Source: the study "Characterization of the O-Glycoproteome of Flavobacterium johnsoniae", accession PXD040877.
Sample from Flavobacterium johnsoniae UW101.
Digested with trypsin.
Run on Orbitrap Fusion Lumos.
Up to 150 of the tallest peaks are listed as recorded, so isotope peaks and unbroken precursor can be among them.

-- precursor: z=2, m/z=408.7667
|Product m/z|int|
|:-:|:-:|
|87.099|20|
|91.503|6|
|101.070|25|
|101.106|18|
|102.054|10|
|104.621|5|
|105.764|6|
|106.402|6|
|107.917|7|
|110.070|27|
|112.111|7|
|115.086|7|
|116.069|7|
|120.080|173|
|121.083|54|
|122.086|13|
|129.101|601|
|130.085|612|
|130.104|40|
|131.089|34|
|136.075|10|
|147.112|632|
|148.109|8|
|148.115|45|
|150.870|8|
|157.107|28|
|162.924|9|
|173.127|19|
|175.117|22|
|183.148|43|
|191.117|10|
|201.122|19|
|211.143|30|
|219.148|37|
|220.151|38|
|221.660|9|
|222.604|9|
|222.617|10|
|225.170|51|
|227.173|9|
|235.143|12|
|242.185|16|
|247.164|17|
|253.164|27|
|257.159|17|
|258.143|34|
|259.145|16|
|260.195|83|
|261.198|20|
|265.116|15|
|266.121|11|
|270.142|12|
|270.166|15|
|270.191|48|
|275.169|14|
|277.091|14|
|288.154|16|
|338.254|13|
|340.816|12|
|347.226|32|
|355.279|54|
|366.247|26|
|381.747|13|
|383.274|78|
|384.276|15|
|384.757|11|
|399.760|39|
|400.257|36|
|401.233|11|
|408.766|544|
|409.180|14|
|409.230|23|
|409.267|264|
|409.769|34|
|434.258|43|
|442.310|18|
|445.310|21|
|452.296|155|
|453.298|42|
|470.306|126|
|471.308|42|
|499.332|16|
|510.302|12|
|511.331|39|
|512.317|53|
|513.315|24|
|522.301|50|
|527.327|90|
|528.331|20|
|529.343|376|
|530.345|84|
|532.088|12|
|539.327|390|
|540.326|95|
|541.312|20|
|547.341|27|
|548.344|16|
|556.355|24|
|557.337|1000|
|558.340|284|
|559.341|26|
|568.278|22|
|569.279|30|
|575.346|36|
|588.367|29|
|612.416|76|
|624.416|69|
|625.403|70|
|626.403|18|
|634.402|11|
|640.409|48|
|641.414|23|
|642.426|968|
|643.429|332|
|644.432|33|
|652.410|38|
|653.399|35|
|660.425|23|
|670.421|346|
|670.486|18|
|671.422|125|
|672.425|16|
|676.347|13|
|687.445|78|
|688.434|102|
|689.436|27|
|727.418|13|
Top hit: RLISSLK
Estimated confidence: probable
Next best: RILSSLK (unlikely)
I/L variants: identical fragment masses.
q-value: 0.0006 | Neutral mass: 815.519 Da
Peak labels for the first candidate: 101.106 Imm-K, 129.101 y1-H2O+, 130.085 y1-NH3+, 130.104 y1-H2O+ isotope, 131.089 y1-NH3+ isotope, 147.112 y1+, 148.115 y1+ isotope, 173.127 int. IS-CO, 201.122 int. IS, 227.173 int. LI, 242.185 y2-H2O+, 253.164 b2-NH3+, 260.195 y2+, 261.198 y2+ isotope, 270.142 int. ISS-H2O, 270.166 b5-H2O++, 270.191 b2+, 288.154 int. ISS, 347.226 y3+, 355.279 a3+, 366.247 b3-NH3+, 383.274 b3+, 384.276 b3+ isotope, 399.760 p-H2O++, 400.257 p-NH3++, 408.766 p++, 409.267 p++ isotope, 409.769 p++ 2nd isotope, 434.258 y4+, 442.310 a4+, 452.296 b4-H2O+, 453.298 b4-H2O+ isotope, 470.306 b4+, 471.308 b4+ isotope, 529.343 a5+, 530.345 a5+ isotope, 539.327 b5-H2O+, 540.326 b5-H2O+ isotope, 547.341 y5+, 548.344 y5+ isotope, 557.337 b5+, 558.340 b5+ isotope, 559.341 b5+ 2nd isotope, 642.426 a6+, 643.429 a6+ isotope, 644.432 a6+ 2nd isotope, 652.410 b6-H2O+, 653.399 b6-NH3+, 660.425 y6+, 670.421 b6+, 671.422 b6+ isotope, 672.425 b6+ 2nd isotope